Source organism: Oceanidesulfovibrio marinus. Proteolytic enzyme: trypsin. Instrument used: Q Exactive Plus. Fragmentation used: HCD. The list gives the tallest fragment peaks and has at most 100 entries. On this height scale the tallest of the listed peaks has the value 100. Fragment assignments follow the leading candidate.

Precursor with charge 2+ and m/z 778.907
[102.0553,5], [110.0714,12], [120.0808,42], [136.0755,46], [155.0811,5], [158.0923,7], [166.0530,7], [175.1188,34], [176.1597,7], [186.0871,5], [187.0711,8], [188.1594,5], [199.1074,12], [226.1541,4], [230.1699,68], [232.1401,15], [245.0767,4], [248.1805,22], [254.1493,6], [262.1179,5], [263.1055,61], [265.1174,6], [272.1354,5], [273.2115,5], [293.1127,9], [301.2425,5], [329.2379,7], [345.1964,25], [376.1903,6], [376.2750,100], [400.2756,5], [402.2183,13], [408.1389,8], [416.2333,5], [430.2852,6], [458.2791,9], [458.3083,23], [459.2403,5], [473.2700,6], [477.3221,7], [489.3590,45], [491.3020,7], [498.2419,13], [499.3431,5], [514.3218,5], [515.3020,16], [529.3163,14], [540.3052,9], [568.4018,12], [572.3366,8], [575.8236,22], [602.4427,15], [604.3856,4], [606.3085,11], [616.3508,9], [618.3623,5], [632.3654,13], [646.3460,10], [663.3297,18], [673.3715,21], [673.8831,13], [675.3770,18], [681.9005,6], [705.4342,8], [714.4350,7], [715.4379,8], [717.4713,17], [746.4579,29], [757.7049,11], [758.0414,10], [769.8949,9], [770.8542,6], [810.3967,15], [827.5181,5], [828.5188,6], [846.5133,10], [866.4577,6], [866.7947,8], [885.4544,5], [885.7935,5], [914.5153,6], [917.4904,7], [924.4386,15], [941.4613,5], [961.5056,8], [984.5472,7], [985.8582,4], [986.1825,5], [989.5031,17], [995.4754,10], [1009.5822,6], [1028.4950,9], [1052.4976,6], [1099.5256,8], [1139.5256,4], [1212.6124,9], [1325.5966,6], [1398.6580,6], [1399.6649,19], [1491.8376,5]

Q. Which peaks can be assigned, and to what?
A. y1 = 175.1188, y8 = 941.4613, y9 = 1028.4950, y10 = 1099.5256, y11 = 1212.6124, b1 = 345.1964, b2 = 458.2791, b3 = 529.3163, b4 = 616.3508, b5 = 673.3715, b7 = 917.4904, y1-NH3 = 158.0923, y2-NH3 = 272.1354, y8-NH3 = 924.4386, a2 = 430.2852, precursor-H2O^2 = 769.8949, immonium F = 120.0808, cleaved tag = 230.1699

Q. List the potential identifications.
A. [TMT6plex]-DLASGPFFGFNR (99%)

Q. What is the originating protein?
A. Alpha/beta hydrolase (E8L03_09060, A0ABX6NHH8), residues 158 to 169; the same sequence is also encoded elsewhere (other genes: 1).

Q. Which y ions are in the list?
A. y1, y8, y9, y10 and y11.

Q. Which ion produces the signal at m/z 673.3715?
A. The peak at m/z 673.3715 is the ion b5, which here means the first 5 residues (DLASG), charge 1+.

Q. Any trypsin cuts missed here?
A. No, none.